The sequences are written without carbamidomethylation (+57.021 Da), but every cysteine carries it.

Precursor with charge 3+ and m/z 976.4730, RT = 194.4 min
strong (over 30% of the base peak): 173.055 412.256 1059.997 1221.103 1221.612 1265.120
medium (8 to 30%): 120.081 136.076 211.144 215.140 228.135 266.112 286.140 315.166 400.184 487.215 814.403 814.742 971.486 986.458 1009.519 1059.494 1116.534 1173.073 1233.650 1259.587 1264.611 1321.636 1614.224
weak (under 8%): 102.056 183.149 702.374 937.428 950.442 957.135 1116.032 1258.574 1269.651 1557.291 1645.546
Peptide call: [+43.0058]-ELNSPILFAFSHLESSDGEAGRDPPAK, 90%
Mods: carbamylation on the N-terminus
Calculated mass: 2926.4097 Da
Intensity explained: 73%
Backbone bonds with an ion: 8 of 26
Organism: Homo sapiens
Order not fixed by the main ion series: P5-I6, F8-A9, F10-D23, P24-K27
Peak identities:
- 102.056: imm. E
- 120.081: imm. F
- 173.055: b1
- 183.149: internal-PI-CO
- 211.144: internal-PI
- 228.135: internal-LN
- 286.140: b2
- 315.166: internal-LNS
- 400.184: b3
- 412.256: y4
- 487.215: b4
- 950.442: y18^2
- 1059.494: y20^2
- 1059.997: y20^2 M+1
- 1116.032: y21^2
- 1116.534: y21^2 M+1
- 1221.103: y23^2
- 1221.612: y23^2 M+1
- 1258.574: b23^2
- 1264.611: y24^2
- 1321.636: y25^2

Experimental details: The sample derives from Homo sapiens. Sample details: material: cells; strain: 143B.TK- and its rho0 derivative (mixed); method: SILAC labelling, Q Exactive; silac mix: rho0 cells versus parental 143B.TK- cells. The digesting enzyme was trypsin. Fragment ions were generated by HCD.